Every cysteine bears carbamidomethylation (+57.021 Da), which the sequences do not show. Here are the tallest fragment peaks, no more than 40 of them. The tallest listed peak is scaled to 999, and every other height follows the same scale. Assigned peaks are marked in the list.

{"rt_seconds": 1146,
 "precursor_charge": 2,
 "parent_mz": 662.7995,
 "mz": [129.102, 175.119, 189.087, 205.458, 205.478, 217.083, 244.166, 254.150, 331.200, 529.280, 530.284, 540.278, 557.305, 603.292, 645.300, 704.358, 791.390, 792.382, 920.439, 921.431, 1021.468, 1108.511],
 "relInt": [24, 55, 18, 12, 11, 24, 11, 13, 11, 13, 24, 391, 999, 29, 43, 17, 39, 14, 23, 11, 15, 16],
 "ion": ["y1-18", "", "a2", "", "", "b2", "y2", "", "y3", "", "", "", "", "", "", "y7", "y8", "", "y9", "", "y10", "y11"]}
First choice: TDSTESSGTQSPK
Posterior probability: 90%
Other candidates: nothing close
Monoisotopic mass: 1323.5790 Da
Mass error: +4.1 ppm
Explained intensity: 11%
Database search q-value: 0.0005
From protein: Adenomatous polyposis coli protein (APC, P25054)
Position in protein: 2820-2832
Taxon: Homo sapiens
Measured neutral mass: 1323.584 Da

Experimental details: Sampled organism(s): Homo sapiens. Whole cell lysates pulled down with anti-Flag affinity gel; eluates run on SDS-PAGE, Coomassie-stained, all bands excised and in-gel digested; LC-MS/MS on Q Exactive HF; proteins searched against human UniProt at 1% FDR. Proteins were digested with trypsin. MS2 spectra: HCD, acquired on Q Exactive HF.